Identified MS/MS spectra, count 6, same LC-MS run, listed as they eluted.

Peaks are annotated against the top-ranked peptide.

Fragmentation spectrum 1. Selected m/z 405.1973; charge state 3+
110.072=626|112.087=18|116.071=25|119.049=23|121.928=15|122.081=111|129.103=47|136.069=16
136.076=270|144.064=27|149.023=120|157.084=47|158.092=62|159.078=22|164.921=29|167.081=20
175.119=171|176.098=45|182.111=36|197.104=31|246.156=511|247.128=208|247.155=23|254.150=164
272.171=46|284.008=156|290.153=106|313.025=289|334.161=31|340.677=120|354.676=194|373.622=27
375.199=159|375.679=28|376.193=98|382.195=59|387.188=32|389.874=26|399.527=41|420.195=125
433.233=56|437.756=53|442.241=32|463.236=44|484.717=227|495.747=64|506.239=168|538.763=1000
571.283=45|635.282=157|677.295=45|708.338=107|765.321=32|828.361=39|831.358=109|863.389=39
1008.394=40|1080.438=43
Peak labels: 175.12: y1 +R; 246.16: y2 +A; 375.20: y3 +E; 506.24: y4 +M; 635.28: y5 +E; 863.39: y7 +VE; 538.76: y9++ +GR; 176.10: b3++ +HGR; 290.15: b5++ +VE; 708.34: b6 +E; 354.68: b6++; 420.20: b7++ +M; 484.72: b8++ +E; 158.09: y1-NH3; 334.16: b3-NH3; 433.23: b4-NH3; 442.24: int(GRVE); 110.07: immonium H; 112.09: immonium R-NH3
Top hit: HGRVEEMEAR
Assignment confidence: secure, 99%
Competing matches: none close
Explained intensity: 59%; Bonds covered: 7 of 9; Source protein: 5'-AMP-activated protein kinase catalytic subunit alpha-2 (PRKAA2, P54646); Location: 108-117; Precursor neutral mass: 1212.570 Da; Stretches of unproven order: G2-R3, V4-E5

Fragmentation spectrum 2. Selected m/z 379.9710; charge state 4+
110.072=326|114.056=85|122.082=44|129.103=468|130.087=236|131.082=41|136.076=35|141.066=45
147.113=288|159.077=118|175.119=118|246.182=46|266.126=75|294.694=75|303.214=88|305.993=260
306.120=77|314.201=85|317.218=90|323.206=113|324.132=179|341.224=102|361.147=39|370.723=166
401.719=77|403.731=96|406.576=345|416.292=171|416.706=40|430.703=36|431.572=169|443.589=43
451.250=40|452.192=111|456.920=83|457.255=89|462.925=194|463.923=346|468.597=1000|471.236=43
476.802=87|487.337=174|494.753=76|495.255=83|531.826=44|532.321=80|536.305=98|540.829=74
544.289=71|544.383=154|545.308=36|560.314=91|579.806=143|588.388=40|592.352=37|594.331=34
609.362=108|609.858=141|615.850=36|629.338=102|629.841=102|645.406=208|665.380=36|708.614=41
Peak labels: 147.11: y1 +K; 246.18: y2 +V; 317.22: y3 +A; 416.29: y4 +V; 544.38: y5 +K; 341.22: y6++ +H; 476.80: y9++ +LTG; 540.83: y10++ +Q; 609.36: y11++ +H; 406.58: y11+++; 468.60: y13+++ +GE; 129.10: y1-H2O; 130.09: y1-NH3; 531.83: y10-H2O++; 532.32: y10-NH3++; 306.12: int(GEH-H2O); 324.13: int(GEH); 452.19: int(GEHQ); 110.07: immonium H; 609.86: y11++ iso1
Top hit: IGEHQLTGHKVAVK
Assignment confidence: secure, 99%
Competing matches: none close
Explained intensity: 50%; Bonds covered: 10 of 13; Source protein: 5'-AMP-activated protein kinase catalytic subunit alpha-2 (PRKAA2, P54646); Location: 32-45; Precursor neutral mass: 1515.855 Da; Stretches of unproven order: G2-E3, L6-G8

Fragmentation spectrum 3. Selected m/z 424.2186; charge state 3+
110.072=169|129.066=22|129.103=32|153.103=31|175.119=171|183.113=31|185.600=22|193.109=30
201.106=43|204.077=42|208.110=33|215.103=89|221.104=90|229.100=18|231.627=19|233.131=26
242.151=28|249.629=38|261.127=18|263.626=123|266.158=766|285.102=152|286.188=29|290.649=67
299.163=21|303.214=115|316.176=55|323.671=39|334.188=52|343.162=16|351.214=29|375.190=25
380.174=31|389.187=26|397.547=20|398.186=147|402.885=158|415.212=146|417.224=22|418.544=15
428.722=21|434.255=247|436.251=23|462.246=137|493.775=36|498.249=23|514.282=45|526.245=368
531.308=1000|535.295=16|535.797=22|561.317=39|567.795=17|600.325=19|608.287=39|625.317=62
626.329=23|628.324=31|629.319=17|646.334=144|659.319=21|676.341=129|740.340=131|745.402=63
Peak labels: 175.12: y1 +R; 303.21: y2 +K; 434.26: y3 +M; 531.31: y4 +P; 266.16: y4++; 646.33: y5 +D; 323.67: y5++; 745.40: y6 +V; 493.78: y8++ +LQ; 285.10: b2 +HM[Oxidation]; 398.19: b3 +L; 526.25: b4 +Q; 263.63: b4++; 625.32: b5 +V; 740.34: b6 +D; 286.19: y2-NH3; 417.22: y3-NH3; 514.28: y4-NH3; 628.32: y5-H2O; 428.72: y7-NH3++; 221.10: b2-CH4SO; 334.19: b3-CH4SO; 380.17: b3-H2O; 462.25: b4-CH4SO; 561.32: b5-CH4SO; 608.29: b5-NH3; 676.34: b6-CH4SO; 498.25: a4; 402.89: precursor-CH4SO+++; 418.54: precursor-NH3+++; 201.11: int(PM-CO); 215.10: int(VD); 229.10: int(PM); 233.13: int(M[Oxidation]L-CO); 242.15: int(LQ); 261.13: int(M[Oxidation]L); 343.16: int(QVD); 389.19: int(M[Oxidation]LQ); 110.07: immonium H
Top hit: HM[Oxidation]LQVDPMKR
Assignment confidence: secure, 99%
Competing matches: none close
Explained intensity: 86%; Bonds covered: 8 of 9; Source protein: 5'-AMP-activated protein kinase catalytic subunit alpha-1 (PRKAA1, Q13131); Location: 258-267; Precursor neutral mass: 1269.634 Da; Stretches of unproven order: H1-M2

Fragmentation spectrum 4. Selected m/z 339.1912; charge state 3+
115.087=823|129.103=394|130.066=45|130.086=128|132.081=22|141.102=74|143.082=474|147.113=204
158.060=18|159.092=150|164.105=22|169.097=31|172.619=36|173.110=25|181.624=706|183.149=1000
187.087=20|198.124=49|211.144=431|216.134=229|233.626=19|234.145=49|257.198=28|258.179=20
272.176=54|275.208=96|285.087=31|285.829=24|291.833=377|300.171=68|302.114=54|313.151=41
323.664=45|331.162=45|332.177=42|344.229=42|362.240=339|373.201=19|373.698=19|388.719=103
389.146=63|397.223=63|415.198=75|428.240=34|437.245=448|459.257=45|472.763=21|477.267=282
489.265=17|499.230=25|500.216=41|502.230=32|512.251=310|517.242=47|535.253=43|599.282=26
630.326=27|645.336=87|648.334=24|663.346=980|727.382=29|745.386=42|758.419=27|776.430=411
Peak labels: 147.11: y1 +K; 275.21: y2 +K; 362.24: y3 +S; 181.62: y3++; 477.27: y4 +D; 663.35: y5 +W; 332.18: y5++; 776.43: y6 +L; 388.72: y6++; 437.25: y7++ +P; 291.83: y7+++; 472.76: y8++ +A; 143.08: b2 +AA; 129.10: y1-H2O; 130.09: y1-NH3; 257.20: y2-H2O; 258.18: y2-NH3; 344.23: y3-H2O; 172.62: y3-H2O++; 173.11: y3-NH3++; 459.26: y4-H2O; 645.34: y5-H2O; 323.66: y5-NH3++; 758.42: y6-H2O; 428.24: y7-H2O++; 115.09: a2; 141.10: int(AP-CO); 169.10: int(AP); 183.15: int(PL-CO); 198.12: int(SK-H2O); 211.14: int(PL); 216.13: int(SK); 272.18: int(LW-CO); 300.17: int(LW); 302.11: int(WD); 313.15: int(DSK-H2O); 331.16: int(DSK); 389.15: int(WDS); 397.22: int(PLW); 415.20: int(LWD); 502.23: int(LWDS); 512.25: int(PLWD); 517.24: int(WDSK); 599.28: int(PLWDS); 727.38: int(PLWDSK); 159.09: immonium W
Top hit: AAPLWDSKK
Assignment confidence: secure, 99%
Competing matches: none close
Explained intensity: 95%; Bonds covered: 8 of 8; Precursor neutral mass: 1014.552 Da; Stretches of unproven order: none

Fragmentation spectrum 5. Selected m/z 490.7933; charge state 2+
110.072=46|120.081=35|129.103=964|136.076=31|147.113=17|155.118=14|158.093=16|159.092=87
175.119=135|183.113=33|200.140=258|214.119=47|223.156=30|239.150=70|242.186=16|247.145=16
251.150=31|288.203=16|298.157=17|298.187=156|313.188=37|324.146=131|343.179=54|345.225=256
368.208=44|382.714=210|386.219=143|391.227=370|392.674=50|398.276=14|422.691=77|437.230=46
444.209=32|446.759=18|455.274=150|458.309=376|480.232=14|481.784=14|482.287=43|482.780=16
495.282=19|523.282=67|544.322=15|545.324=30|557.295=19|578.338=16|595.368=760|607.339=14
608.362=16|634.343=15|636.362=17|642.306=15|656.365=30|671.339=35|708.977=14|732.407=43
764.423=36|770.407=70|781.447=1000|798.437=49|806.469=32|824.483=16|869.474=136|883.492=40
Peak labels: 175.12: y1 +R; 288.20: y2 +I; 345.23: y3 +G; 458.31: y4 +L; 595.37: y5 +H; 298.19: y5++; 781.45: y6 +W; 391.23: y6++; 455.27: y7++ +K; 200.14: b2 +AK; 386.22: b3 +W; 523.28: b4 +H; 636.36: b5 +L; 806.47: b7 +GI; 158.09: y1-NH3; 578.34: y5-NH3; 764.42: y6-NH3; 382.71: y6-NH3++; 446.76: y7-NH3++; 183.11: b2-NH3; 368.21: b3-H2O; 495.28: a4; 481.78: precursor-H2O++; 223.16: int(HL-CO); 251.15: int(HL); 324.15: int(WH); 437.23: int(WHL); 110.07: immonium H; 159.09: immonium W
Top hit: AKWHLGIR
Assignment confidence: secure, 99%
Competing matches: none close
Explained intensity: 68%; Bonds covered: 7 of 7; Precursor neutral mass: 979.572 Da; Stretches of unproven order: none

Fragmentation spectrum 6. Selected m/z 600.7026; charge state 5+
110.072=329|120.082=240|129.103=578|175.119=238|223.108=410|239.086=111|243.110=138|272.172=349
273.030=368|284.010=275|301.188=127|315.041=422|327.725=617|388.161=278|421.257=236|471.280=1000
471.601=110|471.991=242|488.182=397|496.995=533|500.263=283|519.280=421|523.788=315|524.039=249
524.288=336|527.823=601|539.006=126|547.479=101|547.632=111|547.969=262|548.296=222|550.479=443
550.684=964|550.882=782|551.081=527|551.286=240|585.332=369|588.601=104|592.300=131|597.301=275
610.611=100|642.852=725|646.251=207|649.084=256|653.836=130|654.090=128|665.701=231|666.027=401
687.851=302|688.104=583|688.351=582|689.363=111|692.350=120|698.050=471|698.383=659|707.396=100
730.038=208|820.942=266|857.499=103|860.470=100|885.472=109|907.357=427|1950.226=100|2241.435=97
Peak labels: 175.12: y1 +R; 327.73: y5++; 471.28: y8++ +TGE; 527.82: y9++ +I; 585.33: y10++ +D; 642.85: y11++ +D; 471.60: y12+++ +K; 820.94: y14++ +PM; 547.63: y14+++; 885.47: y15++ +E; 665.70: y17+++ +PK; 698.05: y18+++ +P; 550.48: y23^5; 388.16: b3 +SYH; 646.25: b5 +EE; 907.36: b7 +FN; 610.61: b15+++; 698.38: y12-NH3++; 223.11: a2; 110.07: immonium H; 120.08: immonium F; 547.97: y14+++ iso1; 550.68: y23^5 iso1; 550.88: y23^5 iso2; 551.08: y23^5 iso3
Top hit: SYHEEFNPPKEPMKDDITGEPLIRR picked at isotope +1
Assignment confidence: probable, 90%
Competing matches: none close
Explained intensity: 51%; Bonds covered: 14 of 24; Source protein: Adenylate kinase 2, mitochondrial (AK2, P54819); Location: 151-175; Precursor neutral mass: 2998.477 Da (M+1 peak); Stretches of unproven order: S1-Y2, F6-N7, P9-K10, P12-M13, T18-E20, P21-R24

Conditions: Derived from Homo sapiens. The sample was digested using trypsin. The method of fragmentation was HCD.